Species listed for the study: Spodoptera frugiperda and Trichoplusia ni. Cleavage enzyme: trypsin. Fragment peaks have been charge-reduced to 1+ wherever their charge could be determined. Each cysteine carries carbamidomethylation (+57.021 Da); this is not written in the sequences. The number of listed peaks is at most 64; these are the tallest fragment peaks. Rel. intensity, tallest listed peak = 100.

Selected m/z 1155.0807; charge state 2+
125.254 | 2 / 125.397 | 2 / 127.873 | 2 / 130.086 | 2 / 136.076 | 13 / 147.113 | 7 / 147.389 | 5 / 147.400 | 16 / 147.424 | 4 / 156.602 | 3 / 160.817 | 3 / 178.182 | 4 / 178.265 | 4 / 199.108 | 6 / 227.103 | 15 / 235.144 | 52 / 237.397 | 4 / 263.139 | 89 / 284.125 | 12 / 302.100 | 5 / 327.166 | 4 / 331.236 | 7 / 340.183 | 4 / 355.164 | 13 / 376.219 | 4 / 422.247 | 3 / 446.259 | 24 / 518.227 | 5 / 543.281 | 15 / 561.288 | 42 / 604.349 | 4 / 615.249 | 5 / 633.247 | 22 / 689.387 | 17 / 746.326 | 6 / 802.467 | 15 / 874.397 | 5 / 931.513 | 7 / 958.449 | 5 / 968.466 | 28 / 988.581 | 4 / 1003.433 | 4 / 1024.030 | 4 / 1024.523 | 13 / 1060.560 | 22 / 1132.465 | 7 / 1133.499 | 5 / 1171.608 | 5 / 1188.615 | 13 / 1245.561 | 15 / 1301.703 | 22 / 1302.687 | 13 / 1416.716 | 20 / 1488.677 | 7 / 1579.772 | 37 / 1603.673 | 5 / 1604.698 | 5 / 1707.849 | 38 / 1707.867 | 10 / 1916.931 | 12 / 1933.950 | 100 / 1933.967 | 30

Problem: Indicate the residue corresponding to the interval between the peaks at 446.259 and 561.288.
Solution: Delta = 115.029; match: asparagine (N) with deamidation (residue mass 115.027).

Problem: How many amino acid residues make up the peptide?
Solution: 20 amino acid residues.

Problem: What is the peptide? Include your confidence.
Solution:
1. VYLPEGAYDLQEEIKN[Deamidated]DAIK	confident

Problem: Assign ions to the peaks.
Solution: 130.086 (y1-NH3) | 136.076 (immonium Y) | 147.113 (y1) | 199.108 (int(PE-CO)) | 227.103 (int(PE)) | 235.144 (a2) | 263.139 (b2) | 284.125 (int(PEG)) | 302.100 (int(N[Deamidated]DA)) | 331.236 (y3) | 355.164 (int(PEGA)) | 376.219 (b3) | 446.259 (y4) | 518.227 (int(PEGAY)) | 543.281 (y5-H2O) | 561.288 (y5) | 689.387 (y6) | 802.467 (y7) | 931.513 (y8) | 1024.030 (y18^2+) | 1060.560 (y9) | 1188.615 (y10) | 1301.703 (y11) | 1416.716 (y12) | 1579.772 (y13) | 1707.849 (y15) | 1916.931 (y17-NH3) | 1933.950 (y17)

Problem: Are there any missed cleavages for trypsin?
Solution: Yes; the enzyme missed 1, after K15.

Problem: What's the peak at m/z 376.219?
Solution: The peak at m/z 376.219 belongs to b3, i.e. the first 3 residues (VYL), charge 1+.